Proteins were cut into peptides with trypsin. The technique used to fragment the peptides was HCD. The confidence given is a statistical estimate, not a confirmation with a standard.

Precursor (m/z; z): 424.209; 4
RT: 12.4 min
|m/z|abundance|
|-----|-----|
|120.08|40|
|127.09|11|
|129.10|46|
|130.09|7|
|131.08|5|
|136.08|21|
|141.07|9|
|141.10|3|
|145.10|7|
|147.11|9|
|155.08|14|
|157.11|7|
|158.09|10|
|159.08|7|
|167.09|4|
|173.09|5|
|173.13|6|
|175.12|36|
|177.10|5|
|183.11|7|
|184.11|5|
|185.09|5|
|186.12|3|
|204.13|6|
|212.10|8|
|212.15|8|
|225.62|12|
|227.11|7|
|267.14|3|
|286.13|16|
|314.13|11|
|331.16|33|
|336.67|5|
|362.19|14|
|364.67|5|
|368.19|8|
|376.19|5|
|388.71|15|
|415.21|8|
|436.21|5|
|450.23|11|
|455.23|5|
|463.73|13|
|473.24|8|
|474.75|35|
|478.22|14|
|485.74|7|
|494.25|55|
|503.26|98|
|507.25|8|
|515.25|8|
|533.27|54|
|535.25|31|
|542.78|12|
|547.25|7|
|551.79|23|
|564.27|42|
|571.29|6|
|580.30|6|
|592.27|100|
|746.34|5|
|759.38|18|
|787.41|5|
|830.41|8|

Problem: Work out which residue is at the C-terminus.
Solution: Arginine [R].

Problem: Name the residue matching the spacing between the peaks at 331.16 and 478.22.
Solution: The gap is 147.06, which matches phenylalanine (F), residue mass 147.07.

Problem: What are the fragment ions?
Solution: 175.12: y1 +R; 436.21: y4 +SSS; 533.27: y5 +P; 267.14: y5^2; 388.71: y7^2 +SR; 474.75: y9^2 +TA; 503.26: y10^2 +G; 551.79: y11^2 +P; 368.19: y11^3; 580.30: y12^2 +G; 455.23: y14^3 +FG; 331.16: b2 +[Carbamyl]-RM; 478.22: b3 +F; 535.25: b4 +G; 592.27: b5 +G; 746.34: b7 +PG; 157.11: y1-H2O; 158.09: y1-NH3; 515.25: y5-H2O; 336.67: y6-NH3^2; 759.38: y7-NH3; 830.41: y8-NH3; 494.25: y10-H2O^2; 542.78: y11-H2O^2; 571.29: y12-H2O^2; 314.13: b2-NH3; 364.67: b7-H2O^2; 450.23: a3; 507.25: a4; 564.27: a5; 127.09: internal GP-CO; 131.08: internal GT-CO; 141.07: internal GT-H2O; 145.10: internal TA-CO; 155.08: internal GP; 159.08: internal GT; 173.09: internal TA; 185.09: internal PS; 212.10: internal GGP; 120.08: imm. F

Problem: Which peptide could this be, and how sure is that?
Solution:
#1 [Carbamyl]-RMFGGPGTASRPSSSR 0.99

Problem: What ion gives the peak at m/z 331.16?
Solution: Assignment for m/z 331.16: b2, i.e. the first 2 residues (RM), charge 1+.

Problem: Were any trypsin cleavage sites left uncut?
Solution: Number missed: 1, directly after R1.

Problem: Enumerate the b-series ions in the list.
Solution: b2, b3, b4, b5 and b7.

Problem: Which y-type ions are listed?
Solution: y1, y4, y5, y7, y9, y10, y11, y12 and y14.